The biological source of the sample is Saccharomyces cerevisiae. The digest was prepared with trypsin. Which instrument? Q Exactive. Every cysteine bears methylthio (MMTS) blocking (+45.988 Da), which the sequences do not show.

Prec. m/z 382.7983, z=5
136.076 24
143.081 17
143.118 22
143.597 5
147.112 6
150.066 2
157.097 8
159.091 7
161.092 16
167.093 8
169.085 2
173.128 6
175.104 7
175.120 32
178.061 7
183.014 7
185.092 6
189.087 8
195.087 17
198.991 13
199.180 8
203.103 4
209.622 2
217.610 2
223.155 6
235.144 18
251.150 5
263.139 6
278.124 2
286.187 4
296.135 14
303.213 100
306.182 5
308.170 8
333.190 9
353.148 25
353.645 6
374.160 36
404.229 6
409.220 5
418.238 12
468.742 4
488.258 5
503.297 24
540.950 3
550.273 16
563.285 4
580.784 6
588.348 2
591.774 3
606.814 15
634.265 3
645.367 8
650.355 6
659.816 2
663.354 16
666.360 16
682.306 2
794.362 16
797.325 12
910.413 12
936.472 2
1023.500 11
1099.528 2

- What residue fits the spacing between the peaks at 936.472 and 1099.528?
  For a gap of 163.056, the match is tyrosine (Y), with residue mass 163.063.

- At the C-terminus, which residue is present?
  R = arginine.

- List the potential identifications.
  STTTGHLIYK(+14.02)CGGIDKR (confidence 90%)

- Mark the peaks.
  imm Y: 136.08
y2-NH3++: 143.60
a2: 161.09
int(GH-CO): 167.09
y1: 175.12
int(TT-H2O): 185.09
b2: 189.09
int(GH): 195.09
int(TT): 203.10
y3++: 209.62
int(HL-CO): 223.16
int(HL): 251.15
int(TGH-H2O): 278.12
y2-NH3: 286.19
int(TGH): 296.14
y2: 303.21
int(YK(+14.02)): 306.18
int(GHL): 308.17
int(TGHL): 409.22
y3: 418.24
y8++: 468.74
y12+++: 488.26
y14+++: 540.95
y9++: 550.27
y5: 588.35
y10++: 606.81
y6: 645.37
y11++: 663.35
y7: 794.36
y8: 936.47
y9: 1099.53

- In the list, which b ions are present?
  b2.

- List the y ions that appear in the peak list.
  y1, y2, y3, y5, y6, y7, y8, y9, y10, y11, y12 and y14.

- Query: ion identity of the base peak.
  Peak m/z 303.213 -> y2: the last 2 residues (KR), charge 1+.

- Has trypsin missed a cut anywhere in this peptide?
  1 missed: after K16.